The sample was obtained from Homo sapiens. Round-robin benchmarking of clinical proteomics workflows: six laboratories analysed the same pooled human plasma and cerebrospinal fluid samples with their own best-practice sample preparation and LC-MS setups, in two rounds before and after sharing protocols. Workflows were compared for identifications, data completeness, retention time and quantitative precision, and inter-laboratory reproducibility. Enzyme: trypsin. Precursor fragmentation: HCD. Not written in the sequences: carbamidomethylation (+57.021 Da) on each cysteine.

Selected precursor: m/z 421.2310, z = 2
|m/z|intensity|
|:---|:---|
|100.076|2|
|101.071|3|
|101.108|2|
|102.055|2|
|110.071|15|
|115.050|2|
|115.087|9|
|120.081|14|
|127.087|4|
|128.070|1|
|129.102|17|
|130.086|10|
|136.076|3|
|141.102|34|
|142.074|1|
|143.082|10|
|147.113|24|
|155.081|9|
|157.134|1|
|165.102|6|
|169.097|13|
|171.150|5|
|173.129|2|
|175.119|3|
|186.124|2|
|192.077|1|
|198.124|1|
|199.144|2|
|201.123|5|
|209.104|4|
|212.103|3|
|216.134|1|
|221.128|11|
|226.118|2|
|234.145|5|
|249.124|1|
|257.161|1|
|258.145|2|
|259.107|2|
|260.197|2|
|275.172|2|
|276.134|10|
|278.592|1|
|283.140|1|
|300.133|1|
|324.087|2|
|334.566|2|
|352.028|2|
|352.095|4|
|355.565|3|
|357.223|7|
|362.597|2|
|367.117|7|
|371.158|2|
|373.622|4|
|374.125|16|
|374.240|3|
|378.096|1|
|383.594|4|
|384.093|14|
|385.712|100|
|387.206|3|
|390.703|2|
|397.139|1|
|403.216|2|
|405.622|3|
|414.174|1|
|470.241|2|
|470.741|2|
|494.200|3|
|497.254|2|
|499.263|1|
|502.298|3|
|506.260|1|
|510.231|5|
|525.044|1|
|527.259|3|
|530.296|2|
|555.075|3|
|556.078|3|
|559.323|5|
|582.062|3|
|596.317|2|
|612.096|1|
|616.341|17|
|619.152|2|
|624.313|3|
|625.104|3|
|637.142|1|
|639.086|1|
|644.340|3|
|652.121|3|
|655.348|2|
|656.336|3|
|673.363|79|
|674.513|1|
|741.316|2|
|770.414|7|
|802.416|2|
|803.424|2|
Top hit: APGGGGANLK
How sure: confident, 99%
Calculated monoisotopic mass: 840.4454 Da; Explained intensity: 56%; Bonds covered: 8 of 9; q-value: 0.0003; Protein: C-type natriuretic peptide (NPPC, P23582); Location: 56-65; Organism: Homo sapiens
Explained peaks: y1 = 147.113; y2 = 260.197; y3 = 374.240; y5 = 502.298; y6 = 559.323; y7 = 616.341; y8 = 673.363; y9 = 770.414; y9^2 = 385.712; b2 = 169.097; b3 = 226.118; b4 = 283.140; y1-H2O = 129.102; y1-NH3 = 130.086; y8-NH3 = 656.336; a2 = 141.102; a3 = 198.124; int GG = 115.050; int PG-CO = 127.087; int PG = 155.081; int PGG = 212.103; imm. K = 101.108